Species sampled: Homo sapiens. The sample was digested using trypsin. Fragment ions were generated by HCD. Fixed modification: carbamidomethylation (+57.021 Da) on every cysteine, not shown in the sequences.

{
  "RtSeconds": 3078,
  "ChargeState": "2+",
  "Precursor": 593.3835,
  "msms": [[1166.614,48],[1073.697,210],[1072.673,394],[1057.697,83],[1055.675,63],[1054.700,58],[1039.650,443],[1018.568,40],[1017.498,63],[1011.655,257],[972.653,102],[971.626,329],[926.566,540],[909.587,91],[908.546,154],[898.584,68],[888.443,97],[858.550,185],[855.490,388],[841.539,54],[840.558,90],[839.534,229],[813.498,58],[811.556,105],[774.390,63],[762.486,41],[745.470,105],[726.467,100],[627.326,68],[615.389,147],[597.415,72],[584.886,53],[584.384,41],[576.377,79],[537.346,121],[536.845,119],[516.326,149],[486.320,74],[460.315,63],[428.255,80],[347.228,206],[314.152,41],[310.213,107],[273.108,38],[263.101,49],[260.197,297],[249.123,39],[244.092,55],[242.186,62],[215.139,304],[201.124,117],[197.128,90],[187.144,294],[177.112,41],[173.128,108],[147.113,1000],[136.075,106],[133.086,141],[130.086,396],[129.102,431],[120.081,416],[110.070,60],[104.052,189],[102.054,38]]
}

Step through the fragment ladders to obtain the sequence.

For the precursor at m/z 593.3835 in charge state 2+, the neutral mass is 1184.752 Da.

y series, C-terminal end first, starting from the mass of water plus a proton (19.018):
y1 147.113: +128.095 = K
y2 260.197: +113.084 = L/I
y3 347.228: +87.031 = S
y4 460.315: +113.087 = L/I
y? 858.550: +398.235 = unidentified residues
y? 971.626: +113.076 = L/I
y? 1072.673: +101.047 = T
MH+ exceeds the last y ion by 113.09, corresponding to L/I

b ladder (N-terminus first), start = proton (1.007):
b2 215.139: +214.132 = a gap that fits L/I + T (order open)
b? 597.415: +382.276 = unidentified residues
b? 839.534: +242.119 = a gap that fits E + L/I, or K + N, or N + Q (order open)
b? 926.566: +87.032 = S
b? 1039.650: +113.084 = L/I
Whole peptide (MH+, less water) minus the last b ion: 128.10 = K

Given the precursor mass, the b ion at 597.415 and the y ion at 858.550 break bonds that are 269.20 apart: a gap that fits L/I + R (order open)
Given the precursor mass, the b ion at 597.415 and the y ion at 460.315 break bonds that are 129.04 apart: E

These singly charged ions give only part of the sequence: LTL<269.20>ELSLK. Read L as L or I.

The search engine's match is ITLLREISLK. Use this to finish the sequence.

LR weighs 269.185, for the gap of 269.20.
Peptide mass: 1184.749 Da (calculated).

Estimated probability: 99%
Labelled peaks:
147.113: y1
260.197: y2
347.228: y3
460.315: y4
858.550: y7
971.626: y8
486.320: y8++
1072.673: y9
536.845: y9++
215.139: b2
597.415: b5
839.534: b7
926.566: b8
1039.650: b9
129.102: y1-H2O
130.086: y1-NH3
242.186: y2-H2O
197.128: b2-H2O
310.213: b3-H2O
908.546: b8-H2O
187.144: a2
1011.655: a9
584.384: p-H2O++
173.128: internal-IS-CO
201.124: internal-IS
102.054: immonium E
537.346: y9++ isotope
584.886: p-H2O++ isotope